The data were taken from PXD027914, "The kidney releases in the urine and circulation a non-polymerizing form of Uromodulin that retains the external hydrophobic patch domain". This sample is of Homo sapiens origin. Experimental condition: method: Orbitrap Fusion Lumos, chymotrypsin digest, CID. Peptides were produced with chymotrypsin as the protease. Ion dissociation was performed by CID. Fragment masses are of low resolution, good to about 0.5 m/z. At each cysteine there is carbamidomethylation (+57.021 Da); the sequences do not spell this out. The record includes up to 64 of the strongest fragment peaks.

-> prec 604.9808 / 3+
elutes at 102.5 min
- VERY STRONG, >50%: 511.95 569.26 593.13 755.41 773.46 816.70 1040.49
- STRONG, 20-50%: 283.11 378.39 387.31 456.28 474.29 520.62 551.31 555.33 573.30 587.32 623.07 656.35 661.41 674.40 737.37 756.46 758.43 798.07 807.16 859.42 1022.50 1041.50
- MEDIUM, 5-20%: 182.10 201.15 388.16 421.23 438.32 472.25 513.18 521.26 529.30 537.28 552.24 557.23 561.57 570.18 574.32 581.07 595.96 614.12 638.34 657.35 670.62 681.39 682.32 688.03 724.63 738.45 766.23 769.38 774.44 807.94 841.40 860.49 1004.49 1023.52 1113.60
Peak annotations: 182.10 y1 +Y, 283.11 y2 +T, 569.26 y5 +GTQ, 682.32 y6 +L, 769.38 y7 +S, 1040.49 y10 +PSS, 201.15 b2 +SL, 474.29 b5 +SSV, 573.30 b6 +V, 674.40 b7 +T, 773.46 b8 +V, 623.07 b13(2+), 766.23 b16(2+) +GTQ, 816.70 b17(2+) +T, 456.28 b5-H2O, 555.33 b6-H2O, 656.35 b7-H2O, 755.41 b8-H2O, 1113.60 b12-H2O, 570.18 y5 isotope, 574.32 b6 isotope, 657.35 b7-H2O isotope, 756.46 b8-H2O isotope, 774.44 b8 isotope, 1041.50 y10 isotope
Assignment: SLSSVVTVPSSSLGTQTY
Certainty: secure, 99%
Alternative assignments: nothing close
Modifications: none
Mass error: +2.9 ppm
Matched intensity: 46%
Cleavages seen: 10 of 17
Measured neutral mass: 1811.921 Da